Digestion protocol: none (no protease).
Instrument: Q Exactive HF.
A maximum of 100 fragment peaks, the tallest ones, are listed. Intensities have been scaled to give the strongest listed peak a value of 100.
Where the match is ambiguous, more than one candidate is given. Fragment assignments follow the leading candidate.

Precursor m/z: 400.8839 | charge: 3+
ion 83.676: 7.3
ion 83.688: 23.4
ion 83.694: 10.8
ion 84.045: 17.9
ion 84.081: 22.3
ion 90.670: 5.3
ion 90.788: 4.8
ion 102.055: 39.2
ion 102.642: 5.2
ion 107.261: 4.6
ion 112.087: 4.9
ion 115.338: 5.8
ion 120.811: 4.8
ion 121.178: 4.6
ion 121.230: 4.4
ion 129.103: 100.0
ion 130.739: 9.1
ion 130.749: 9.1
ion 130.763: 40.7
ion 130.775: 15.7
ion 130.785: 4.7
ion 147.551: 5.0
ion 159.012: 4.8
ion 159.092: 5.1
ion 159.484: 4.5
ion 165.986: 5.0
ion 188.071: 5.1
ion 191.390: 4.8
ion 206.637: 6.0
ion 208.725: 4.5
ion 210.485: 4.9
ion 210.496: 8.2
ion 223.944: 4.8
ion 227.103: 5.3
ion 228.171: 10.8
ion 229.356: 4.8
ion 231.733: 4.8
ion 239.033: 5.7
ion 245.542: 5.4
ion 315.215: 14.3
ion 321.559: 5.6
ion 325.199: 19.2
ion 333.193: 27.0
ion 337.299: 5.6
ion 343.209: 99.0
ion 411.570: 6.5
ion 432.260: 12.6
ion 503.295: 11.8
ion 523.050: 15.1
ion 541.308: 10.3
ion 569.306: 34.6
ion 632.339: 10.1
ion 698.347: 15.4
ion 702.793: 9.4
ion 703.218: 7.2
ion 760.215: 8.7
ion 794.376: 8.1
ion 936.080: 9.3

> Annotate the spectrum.
y2 +KW at 333.193; y3 +V at 432.260; y4 +A at 503.295; y5 +E at 632.339; b3 +RVS at 343.209; b5 +PE at 569.306; b6 +E at 698.347; b3-H2O at 325.199; a3 at 315.215; a5 at 541.308; immonium E-H2O at 84.045; immonium K-NH3 at 84.081; immonium E at 102.055; immonium R-NH3 at 112.087; immonium W at 159.092

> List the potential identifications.
  RVSPEEAVKW (99%)

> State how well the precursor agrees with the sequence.
Taking 400.8839 as the calculated m/z, the error equals 0.0 ppm.

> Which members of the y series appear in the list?
y2, y3, y4 and y5.

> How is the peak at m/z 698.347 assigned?
Assignment for m/z 698.347: b6, i.e. the first 6 residues (RVSPEE), charge 1+.